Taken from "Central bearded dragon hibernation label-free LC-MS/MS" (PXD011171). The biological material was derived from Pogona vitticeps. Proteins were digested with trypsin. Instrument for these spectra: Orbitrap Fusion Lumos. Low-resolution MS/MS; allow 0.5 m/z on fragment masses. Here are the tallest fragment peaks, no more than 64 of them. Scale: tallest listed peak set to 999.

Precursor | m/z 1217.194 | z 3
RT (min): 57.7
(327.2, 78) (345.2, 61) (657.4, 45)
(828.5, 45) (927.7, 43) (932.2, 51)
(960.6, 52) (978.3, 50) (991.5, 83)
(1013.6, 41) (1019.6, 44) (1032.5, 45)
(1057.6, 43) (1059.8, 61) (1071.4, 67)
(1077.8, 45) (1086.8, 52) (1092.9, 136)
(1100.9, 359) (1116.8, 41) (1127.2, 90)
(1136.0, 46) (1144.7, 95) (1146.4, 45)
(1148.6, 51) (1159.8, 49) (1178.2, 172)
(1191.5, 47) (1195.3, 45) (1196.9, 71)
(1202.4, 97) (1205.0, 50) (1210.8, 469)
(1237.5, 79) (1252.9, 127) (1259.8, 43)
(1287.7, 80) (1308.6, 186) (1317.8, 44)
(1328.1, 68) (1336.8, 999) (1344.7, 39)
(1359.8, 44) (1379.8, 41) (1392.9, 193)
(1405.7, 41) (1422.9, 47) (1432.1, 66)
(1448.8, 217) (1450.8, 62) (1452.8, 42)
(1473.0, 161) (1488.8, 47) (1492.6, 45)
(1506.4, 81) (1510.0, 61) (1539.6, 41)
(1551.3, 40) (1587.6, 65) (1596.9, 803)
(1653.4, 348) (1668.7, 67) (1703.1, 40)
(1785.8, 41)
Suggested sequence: SGTVIC(+57.02)SC(+57.02)LPGYTGPRC(+57.02)DEC(+57.02)APGYYGNPWQAR - secure, 99%
Modifications: carbamidomethylation on C6, carbamidomethylation on C8, carbamidomethylation on C17 and carbamidomethylation on C20
Chemical formula: C155H229N45O50S4
Share of listed intensity explained: 51%
Bond coverage: 13 of 31
Source protein: Laminin subunit beta-2 (LAMB2, A0A6J0TR89)
Protein positions: 929-960
Taxon: Pogona vitticeps
Measured neutral mass: 3648.560 Da
Stretches of unproven order: S1-V4, C6-S7, P10-G11, T13-D18, P22-Y25, G26-N27, P28-R32
Fragment matches:
327.2 → b4-H2O
345.2 → b4
657.4 → y5
828.5 → y7
978.3 → b9
991.5 → y8 or b18++
1057.6 → b10-H2O
1127.2 → b20-H2O++ or y19++
1136.0 → b20++
1178.2 → y20++
1259.8 → y21++
1308.6 → y11
1336.8 → y23++
1379.8 → y12
1392.9 → y24++
1473.0 → y25++
1539.6 → y13
1596.9 → y27++
1653.4 → y28++
1668.7 → y14